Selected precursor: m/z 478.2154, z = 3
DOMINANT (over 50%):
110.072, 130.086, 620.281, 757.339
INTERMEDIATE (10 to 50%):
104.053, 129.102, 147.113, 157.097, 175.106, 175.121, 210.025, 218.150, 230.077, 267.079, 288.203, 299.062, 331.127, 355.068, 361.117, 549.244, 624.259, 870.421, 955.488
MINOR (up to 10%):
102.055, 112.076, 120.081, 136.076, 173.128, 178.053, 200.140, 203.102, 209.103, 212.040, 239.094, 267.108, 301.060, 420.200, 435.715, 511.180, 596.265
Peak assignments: y_1+ (175.121) | y_3+ (420.200) | y_4+ (549.244) | y_5+ (620.281) | y_6+ (757.339) | y_7+ (870.421) | y_7++ (435.715) | b_2+ (203.102) | a_2+ (175.106) | int. HA (209.103) | int. ND (230.077) | int. TND (331.127) | int. NDM (361.117) | E immonium (102.055) | M immonium (104.053) | H immonium (110.072)
Match: TTNDMIHAENMR (99%)
Modified residues: none
Molecular formula: C56H93N19O21S2
Theoretical neutral mass: 1431.6235 Da
Share of listed intensity explained: 52%
Taxon: Rattus norvegicus
Measured neutral mass: 1431.624 Da
Stretches of unproven order: N3-M5, N10-M11

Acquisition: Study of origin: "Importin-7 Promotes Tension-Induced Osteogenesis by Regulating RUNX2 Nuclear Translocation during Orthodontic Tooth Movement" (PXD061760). Taxonomy: Rattus norvegicus. BMSCs after 24 h cyclic tensile strain lysed in IP buffer; immunoprecipitation with anti-IPO7 or IgG on Protein A/G magnetic beads; LC-MS/MS on Q Exactive with HCD fragmentation. Conditions of this sample: material: bone marrow mesenchymal stem cells (lysate); pull-down: anti-IPO7 antibody; extract: immunoprecipitate. Proteolytic enzyme: trypsin. Data acquired on Q Exactive. Charge deconvolution was applied to those fragments whose charge was readable.